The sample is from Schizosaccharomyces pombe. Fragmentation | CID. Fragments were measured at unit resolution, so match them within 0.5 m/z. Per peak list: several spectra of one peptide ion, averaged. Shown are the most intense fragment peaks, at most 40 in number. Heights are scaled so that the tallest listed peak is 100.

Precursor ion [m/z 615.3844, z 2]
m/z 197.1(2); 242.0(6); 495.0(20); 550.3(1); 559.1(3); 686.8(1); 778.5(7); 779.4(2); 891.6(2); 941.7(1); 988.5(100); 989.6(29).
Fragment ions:
242.0,b_2
495.0,y_9++
559.1,y_10++
778.5,y_7
779.4,y_7 M+1
941.7,b_8
988.5,y_9
989.6,y_9 M+1
Peptide call: IKPIFQTLAAK
Chance of being right: 99%
Formula: C59H100N14O14; Calculated mass: 1228.7543 Da; Share of listed intensity explained: 97%; Protein: 6-phosphogluconate dehydrogenase, decarboxylating (SPBC660.16, P78812); Organism: Schizosaccharomyces pombe